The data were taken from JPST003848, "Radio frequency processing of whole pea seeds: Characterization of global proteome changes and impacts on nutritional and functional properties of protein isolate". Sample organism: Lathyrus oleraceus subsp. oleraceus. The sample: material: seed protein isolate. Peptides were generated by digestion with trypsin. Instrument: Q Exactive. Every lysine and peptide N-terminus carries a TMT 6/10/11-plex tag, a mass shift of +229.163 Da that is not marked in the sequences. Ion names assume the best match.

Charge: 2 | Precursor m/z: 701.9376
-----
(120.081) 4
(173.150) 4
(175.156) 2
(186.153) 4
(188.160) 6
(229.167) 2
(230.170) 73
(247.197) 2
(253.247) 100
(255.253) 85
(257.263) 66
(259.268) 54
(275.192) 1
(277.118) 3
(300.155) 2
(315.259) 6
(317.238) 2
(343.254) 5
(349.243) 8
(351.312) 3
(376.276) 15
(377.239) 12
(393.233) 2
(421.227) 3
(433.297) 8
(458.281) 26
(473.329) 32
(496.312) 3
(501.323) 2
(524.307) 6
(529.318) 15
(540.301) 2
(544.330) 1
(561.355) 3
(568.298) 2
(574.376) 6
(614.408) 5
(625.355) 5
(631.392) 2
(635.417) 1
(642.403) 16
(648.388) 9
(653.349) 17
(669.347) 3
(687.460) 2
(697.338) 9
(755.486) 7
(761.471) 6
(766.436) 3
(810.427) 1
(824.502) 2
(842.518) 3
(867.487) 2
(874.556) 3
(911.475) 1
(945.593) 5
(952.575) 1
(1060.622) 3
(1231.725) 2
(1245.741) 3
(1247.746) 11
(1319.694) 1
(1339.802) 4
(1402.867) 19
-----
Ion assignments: intact tag at 230.170; b2 at 458.281; parent at 1402.867; b4 at 642.403; b3 at 529.318; y1 at 376.276; y4 at 648.388; y2 at 433.297; b5 at 755.486; a1 at 315.259; y5 at 761.471; b1 at 343.254; y7 at 945.593; a4 at 614.408; y8 at 1060.622; y3 at 561.355; b6 at 842.518; y6 at 874.556; a3 at 501.323; b6-H2O at 824.502; b7-H2O at 952.575; y3-NH3 at 544.330
Assignment: LDALLSQGK
Posterior probability: 99%
PTMs: only the fixed ones
Elemental formula: C57[13C]8H113N13[15N]2O18
Calculated mass: 1401.8597 Da
Precursor mass error: +0.7 ppm
From protein: UTP--glucose-1-phosphate uridylyltransferase (KIW84_021447, A0A9D4Y9Y0)
Position in protein: 207-215
Protein's organism: Pisum sativum
Neutral mass: 1401.861 Da